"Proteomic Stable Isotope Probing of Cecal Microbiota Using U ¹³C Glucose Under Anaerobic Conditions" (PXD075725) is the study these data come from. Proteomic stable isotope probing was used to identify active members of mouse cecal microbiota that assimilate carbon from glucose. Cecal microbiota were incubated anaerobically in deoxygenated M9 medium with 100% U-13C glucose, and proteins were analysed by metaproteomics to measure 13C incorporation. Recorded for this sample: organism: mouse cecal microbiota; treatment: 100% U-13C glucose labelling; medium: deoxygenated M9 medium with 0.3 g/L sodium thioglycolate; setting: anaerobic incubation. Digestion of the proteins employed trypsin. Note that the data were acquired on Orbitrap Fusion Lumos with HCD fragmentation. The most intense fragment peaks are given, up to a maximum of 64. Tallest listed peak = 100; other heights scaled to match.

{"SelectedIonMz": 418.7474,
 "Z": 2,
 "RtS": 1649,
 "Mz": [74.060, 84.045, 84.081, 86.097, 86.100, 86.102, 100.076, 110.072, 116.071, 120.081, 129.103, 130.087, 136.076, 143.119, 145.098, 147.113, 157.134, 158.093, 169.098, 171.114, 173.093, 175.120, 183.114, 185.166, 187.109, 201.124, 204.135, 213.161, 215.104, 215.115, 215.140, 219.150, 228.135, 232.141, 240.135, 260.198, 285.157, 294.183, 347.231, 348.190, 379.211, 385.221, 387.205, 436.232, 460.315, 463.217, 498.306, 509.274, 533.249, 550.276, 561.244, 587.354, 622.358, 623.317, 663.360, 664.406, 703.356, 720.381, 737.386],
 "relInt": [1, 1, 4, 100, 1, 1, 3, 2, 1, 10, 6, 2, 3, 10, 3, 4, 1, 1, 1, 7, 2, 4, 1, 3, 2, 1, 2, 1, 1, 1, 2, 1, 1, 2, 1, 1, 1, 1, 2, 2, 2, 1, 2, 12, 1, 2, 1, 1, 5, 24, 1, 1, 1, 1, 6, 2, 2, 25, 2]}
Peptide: ATGFISIK
Confidence: 0.99
Chemical formula: C39H65N9O11
Mass error: -0.1 ppm
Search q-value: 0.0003
Measured neutral mass: 835.480 Da
Order not shown by the fragments: A1-T2, G3-F4
Matched peaks: 74.06 -> imm(T), 84.08 -> imm(K-NH3), 86.10 -> imm(L/I), 120.08 -> imm(F), 129.10 -> y(1)-H2O+, 130.09 -> y(1)-NH3+, 145.10 -> a(2)+, 147.11 -> y(1)+, 173.09 -> b(2)+, 183.11 -> IS-H2O internal, 201.12 -> IS internal, 260.20 -> y(2)+, 347.23 -> y(3)+, 460.32 -> y(4)+, 664.41 -> y(6)+